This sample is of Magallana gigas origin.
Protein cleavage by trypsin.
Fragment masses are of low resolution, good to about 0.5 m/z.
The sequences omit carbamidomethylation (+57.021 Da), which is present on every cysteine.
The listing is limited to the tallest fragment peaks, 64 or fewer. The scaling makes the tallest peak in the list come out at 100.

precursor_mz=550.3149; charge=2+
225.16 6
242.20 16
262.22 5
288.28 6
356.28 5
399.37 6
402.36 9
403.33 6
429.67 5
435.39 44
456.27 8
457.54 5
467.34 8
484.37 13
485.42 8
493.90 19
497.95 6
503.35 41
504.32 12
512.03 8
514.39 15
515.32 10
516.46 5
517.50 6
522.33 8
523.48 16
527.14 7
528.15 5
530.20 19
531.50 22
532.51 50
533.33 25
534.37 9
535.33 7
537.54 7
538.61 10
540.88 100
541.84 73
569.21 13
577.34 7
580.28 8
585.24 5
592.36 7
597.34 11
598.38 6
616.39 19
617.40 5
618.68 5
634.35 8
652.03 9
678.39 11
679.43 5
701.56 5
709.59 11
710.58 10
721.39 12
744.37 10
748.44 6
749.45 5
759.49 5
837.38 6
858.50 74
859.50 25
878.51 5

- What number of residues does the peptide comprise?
  A total of 9 residues.

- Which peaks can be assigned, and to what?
  y2	288.28
y3	402.36
y4	503.35
y5	616.39
y6	744.37
y7	858.50
y8++	493.90
b2	242.20
b3	356.28
b4	484.37
b5	597.34
b2-NH3	225.16
b4-NH3	467.34
b5-NH3	580.28
a4	456.27
prec-H2O++	540.88
y4 M+1	504.32
y5 M+1	617.40
y7 M+1	859.50

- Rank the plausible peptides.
  IQNQITNLR
Est. probability: 99%